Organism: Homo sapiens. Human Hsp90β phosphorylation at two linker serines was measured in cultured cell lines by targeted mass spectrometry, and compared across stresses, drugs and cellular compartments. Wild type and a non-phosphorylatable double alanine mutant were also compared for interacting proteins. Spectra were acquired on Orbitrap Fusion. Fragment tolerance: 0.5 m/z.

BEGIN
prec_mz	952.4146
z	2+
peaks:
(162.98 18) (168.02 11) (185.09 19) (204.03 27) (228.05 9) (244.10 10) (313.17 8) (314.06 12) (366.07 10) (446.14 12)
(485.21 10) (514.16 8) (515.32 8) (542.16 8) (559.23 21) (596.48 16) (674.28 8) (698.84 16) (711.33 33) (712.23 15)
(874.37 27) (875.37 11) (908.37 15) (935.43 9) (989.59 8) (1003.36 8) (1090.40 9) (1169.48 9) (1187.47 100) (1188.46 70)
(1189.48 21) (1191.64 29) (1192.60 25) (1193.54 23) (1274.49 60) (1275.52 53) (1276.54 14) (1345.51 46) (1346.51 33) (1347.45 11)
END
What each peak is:
185.09	y1 +R[Label:13C(6)15N(4)]
485.21	y4 +NGE
711.33	y6 +PE
874.37	y7 +Y
1003.36	y8 +E
1090.40	y9 +S
1187.47	y10 +P
1274.49	y11 +S
1345.51	y12 +A
446.14	b4
559.23	b5 +L
168.02	y1-NH3
1169.48	y10-H2O
542.16	b5-NH3
314.06	b3-H2O or y2
712.23	y6 M+1
875.37	y7 M+1
1188.46	y10 M+1
1275.52	y11 M+1
1346.51	y12 M+1
Putative IDs:
* DSENLASPSEYPENGER[Label:13C(6)15N(4)] 99%
Mods: a heavy SILAC label on R17
Calculated mass: 1902.8107 Da
Matched intensity: 66%
Bond coverage: 10 of 16
Source protein: Nuclear pore complex protein Nup98-Nup96 (NUP98, P52948)
Precursor neutral mass: 1902.815 Da
Order not fixed by the main ion series: D1-N4, P12-E13, N14-E16